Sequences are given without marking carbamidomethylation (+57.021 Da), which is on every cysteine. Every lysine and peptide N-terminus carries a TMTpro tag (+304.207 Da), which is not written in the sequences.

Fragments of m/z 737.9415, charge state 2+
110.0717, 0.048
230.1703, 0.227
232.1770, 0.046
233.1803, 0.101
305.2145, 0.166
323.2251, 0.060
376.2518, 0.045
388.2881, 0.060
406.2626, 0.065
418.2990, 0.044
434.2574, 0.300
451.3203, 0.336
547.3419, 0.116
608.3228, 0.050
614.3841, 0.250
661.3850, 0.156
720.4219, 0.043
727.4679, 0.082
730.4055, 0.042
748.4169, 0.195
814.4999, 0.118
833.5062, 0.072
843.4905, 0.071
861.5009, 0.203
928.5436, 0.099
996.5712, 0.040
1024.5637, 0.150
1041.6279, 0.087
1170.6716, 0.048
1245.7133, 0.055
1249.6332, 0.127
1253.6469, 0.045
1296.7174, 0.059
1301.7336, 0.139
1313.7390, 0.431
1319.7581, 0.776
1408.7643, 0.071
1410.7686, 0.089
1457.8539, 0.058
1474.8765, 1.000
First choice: ELNSLYK, probability 50%; or EINSLYK, probability 50%
Precursor neutral mass: 1473.868 Da
Assigned peaks, taking the likeliest candidate: 451.32 = y1; 614.38 = y2; 727.47 = y3; 814.50 = y4; 928.54 = y5; 1041.63 = y6; 434.26 = b1; 547.34 = b2; 661.39 = b3; 748.42 = b4; 861.50 = b5; 1024.56 = b6; 730.41 = b4-H2O; 843.49 = b5-H2O; 406.26 = a1; 720.42 = a4; 833.51 = a5; 996.57 = a6; 1474.88 = p; 305.21 = tag ion

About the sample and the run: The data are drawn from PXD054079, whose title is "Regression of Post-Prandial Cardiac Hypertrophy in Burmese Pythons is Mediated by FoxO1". The sample was taken from Python bivittatus. Enzyme used for proteolysis: trypsin. Instrument: Q Exactive HF-X. Fragments with a clear isotope pattern were recalculated as singly charged ions.